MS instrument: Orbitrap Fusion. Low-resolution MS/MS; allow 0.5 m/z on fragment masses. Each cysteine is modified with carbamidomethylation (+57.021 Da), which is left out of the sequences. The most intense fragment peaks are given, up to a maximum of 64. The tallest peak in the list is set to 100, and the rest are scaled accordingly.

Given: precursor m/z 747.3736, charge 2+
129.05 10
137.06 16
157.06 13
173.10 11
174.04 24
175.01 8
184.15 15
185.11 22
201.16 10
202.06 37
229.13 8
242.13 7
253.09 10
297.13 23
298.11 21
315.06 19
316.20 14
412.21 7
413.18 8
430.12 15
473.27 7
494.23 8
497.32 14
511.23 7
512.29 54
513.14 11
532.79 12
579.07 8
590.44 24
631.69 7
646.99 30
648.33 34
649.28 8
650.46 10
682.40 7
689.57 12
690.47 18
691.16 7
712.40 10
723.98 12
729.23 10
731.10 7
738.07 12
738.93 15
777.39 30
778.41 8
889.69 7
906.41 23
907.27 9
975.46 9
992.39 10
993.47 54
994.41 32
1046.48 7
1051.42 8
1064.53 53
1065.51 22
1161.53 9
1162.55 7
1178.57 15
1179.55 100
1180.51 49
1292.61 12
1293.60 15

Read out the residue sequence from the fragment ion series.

The neutral mass is 1492.733 Da for the 2+ precursor at m/z 747.3736.

Beginning at water plus a proton (19.018), read the y ions from the C-terminus:
y? 185.11: +166.09 = unidentified residues
y? 512.29: +327.18 = unidentified residues
y? 648.33: +136.04 = unidentified residues
y? 777.39: +129.06 = E
y? 906.41: +129.02 = E
y? 993.47: +87.06 = S
y? 1064.53: +71.06 = A
y? 1179.55: +115.02 = D
y? 1292.61: +113.06 = L/I
Step from the last y ion to MH+: 201.13 = a gap that could be N + S

b series | from N-terminus | start H+ (1.007):
b2 202.06: +201.05 = a gap that could be N + S
b3 315.06: +113.00 = L/I
b4 430.12: +115.06 = D
b? 1178.57: +748.45 = unidentified residues
Gap between the last b ion and the whole peptide (MH+, less water): 297.16 = a gap that could be C(+57.02) + H

Given the precursor mass, the b ion at 1178.57 and the y ion at 512.29 break bonds that are 196.11 apart: a gap that could be P + V
Given the precursor mass, the b ion at 1178.57 and the y ion at 185.11 break bonds that are 131.07 apart: M

Putting the steps together: [201.05]LDASEE[136.04][196.11]M[166.09]. This is not a full sequence. L is written for L/I.

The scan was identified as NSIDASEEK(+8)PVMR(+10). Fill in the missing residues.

NS weighs 201.075, for the gap of 201.05.
K(+8) weighs 136.109, for the gap of 136.04.
PV weighs 196.121, for the gap of 196.11.
R(+10) weighs 166.109, for the gap of 166.09.
The whole peptide comes to 1492.731 Da, against 1492.733 measured.

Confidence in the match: secure
Explained peaks: 1179.55 -> y10 | 993.47 -> y8 | 512.29 -> y4 | 1064.53 -> y9 | 1180.51 -> y10 13C | 202.06 -> b2 | 648.33 -> y5 | 994.41 -> y8 13C | 777.39 -> y6 | 646.99 -> y11^2+ | 174.04 -> a2 | 590.44 -> y10^2+ | 297.13 -> b3-H2O | 906.41 -> y7 | 185.11 -> y1 | 1065.51 -> y9 13C | 315.06 -> b3 | 690.47 -> y12^2+ | 1178.57 -> b11 | 184.15 -> b2-H2O | 430.12 -> b4 | 497.32 -> y8^2+ | 1292.61 -> y11 | 532.79 -> y9^2+ | 513.14 -> y4 13C | 907.27 -> y7 13C | 1161.53 -> b11-NH3 or y10-H2O | 975.46 -> y8-H2O | 649.28 -> y5 13C | 778.41 -> y6 13C | 413.18 -> b4-NH3 | 494.23 -> y4-H2O | 1051.42 -> a10 | 473.27 -> a5 | 412.21 -> b4-H2O | 1046.48 -> y9-H2O